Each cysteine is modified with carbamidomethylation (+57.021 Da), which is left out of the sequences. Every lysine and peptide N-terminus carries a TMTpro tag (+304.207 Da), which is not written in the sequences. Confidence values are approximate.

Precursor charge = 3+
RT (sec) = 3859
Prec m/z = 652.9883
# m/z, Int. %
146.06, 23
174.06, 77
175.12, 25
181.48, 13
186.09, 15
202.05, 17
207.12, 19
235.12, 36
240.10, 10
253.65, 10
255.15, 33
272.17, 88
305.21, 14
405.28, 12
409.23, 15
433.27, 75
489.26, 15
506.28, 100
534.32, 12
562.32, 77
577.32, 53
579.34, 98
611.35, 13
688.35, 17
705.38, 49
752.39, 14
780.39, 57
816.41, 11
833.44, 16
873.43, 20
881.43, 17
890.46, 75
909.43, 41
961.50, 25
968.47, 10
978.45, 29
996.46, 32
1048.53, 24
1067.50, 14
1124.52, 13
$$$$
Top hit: QEW[Dioxidation]ESAGQQAPHPR [probable, 90%]
Monoisotopic mass: 1955.9410 Da | Mass error: +1.0 ppm | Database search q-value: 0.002 | Taxon: Mus musculus
Peak assignments:
175.12 → y1
272.17 → y2
409.23 → y3
506.28 → y4
253.65 → y4++
577.32 → y5
705.38 → y6
833.44 → y7
890.46 → y8
961.50 → y9
1048.53 → y10
433.27 → b1
562.32 → b2
780.39 → b3
909.43 → b4
996.46 → b5
1067.50 → b6
1124.52 → b7
255.15 → y2-NH3
489.26 → y4-NH3
688.35 → y6-NH3
816.41 → y7-NH3
873.43 → y8-NH3
978.45 → b5-H2O
405.28 → a1
534.32 → a2
752.39 → a3
881.43 → a4
968.47 → a5
186.09 → internal GQ
207.12 → internal PH-CO
235.12 → internal PH
305.21 → whole tag

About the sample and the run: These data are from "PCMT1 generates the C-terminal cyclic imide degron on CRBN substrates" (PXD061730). Species listed for the study: Homo sapiens and Mus musculus. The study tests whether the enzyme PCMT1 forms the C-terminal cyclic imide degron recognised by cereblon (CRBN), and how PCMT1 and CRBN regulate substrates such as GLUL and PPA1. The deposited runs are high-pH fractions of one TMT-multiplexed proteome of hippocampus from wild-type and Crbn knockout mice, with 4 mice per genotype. Sample conditions: run type: fraction series; material: hippocampus; tmt channels: wild type and Crbn knockout mice (4 each); fraction: 14. The sample was digested using trypsin. Which instrument and fragmentation? Orbitrap Eclipse and HCD.